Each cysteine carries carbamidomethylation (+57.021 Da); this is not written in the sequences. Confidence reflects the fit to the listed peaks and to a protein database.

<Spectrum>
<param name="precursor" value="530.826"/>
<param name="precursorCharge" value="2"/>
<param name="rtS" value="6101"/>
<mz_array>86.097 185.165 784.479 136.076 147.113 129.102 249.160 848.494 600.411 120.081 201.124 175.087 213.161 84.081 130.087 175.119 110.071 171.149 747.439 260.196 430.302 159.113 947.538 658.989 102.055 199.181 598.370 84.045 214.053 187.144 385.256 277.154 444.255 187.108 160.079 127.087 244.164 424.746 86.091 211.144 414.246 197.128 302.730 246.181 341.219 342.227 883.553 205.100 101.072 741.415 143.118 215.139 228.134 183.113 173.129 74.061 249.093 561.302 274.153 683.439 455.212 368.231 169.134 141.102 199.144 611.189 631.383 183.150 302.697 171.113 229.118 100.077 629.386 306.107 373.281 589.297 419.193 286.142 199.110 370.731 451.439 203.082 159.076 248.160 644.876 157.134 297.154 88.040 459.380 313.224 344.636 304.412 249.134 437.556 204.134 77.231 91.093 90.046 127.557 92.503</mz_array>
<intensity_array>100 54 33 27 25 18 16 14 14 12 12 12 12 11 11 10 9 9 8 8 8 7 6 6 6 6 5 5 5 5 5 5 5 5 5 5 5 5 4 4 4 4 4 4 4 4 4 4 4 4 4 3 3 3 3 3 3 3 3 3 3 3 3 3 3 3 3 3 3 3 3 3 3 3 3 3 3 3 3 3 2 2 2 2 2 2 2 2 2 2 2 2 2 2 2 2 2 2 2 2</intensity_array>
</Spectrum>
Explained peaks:
- 147.11: y1
- 260.20: y2
- 373.28: y3
- 430.30: y4
- 600.41: y6
- 747.44: y7
- 848.49: y8
- 424.75: y8^2
- 213.16: b2
- 129.10: y1-H2O
- 130.09: y1-NH3
- 185.17: a2
- 228.13: internal GIG
- 341.22: internal GIGI
- 419.19: internal TM(ox)GI
- 74.06: imm. T
- 84.08: imm. K-NH3
- 86.10: imm. L/I
First choice: IVTM(ox)GIGILK, 99%
Chemical formula: C48H89N11O13S
Theoretical neutral mass: 1059.6362 Da
Cleavages seen: 7 of 9
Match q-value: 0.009
Source protein: DNA-directed RNA polymerase RpoA/D/Rpb3-type domain-containing protein (rpb-3, Q93338)
Observed mass: 1059.637 Da
Order not fixed by the main ion series: I1-V2, G5-I6

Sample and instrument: Organisms in this study: Caenorhabditis elegans and Homo sapiens. The study examines how metazoan cells clear proteins made by stop codon readthrough into the 3′UTR, involving the BAG6 chaperone complex and the ribosome collision sensor GCN1. Proteomics covers affinity pull-downs (GFP-Trap interactome and mRNA pull-down of a YFP reporter) from C. elegans and samples from human HEK293 cells. Protease for the digest: trypsin. Fragment spectra were generated by HCD and measured on Q Exactive HF.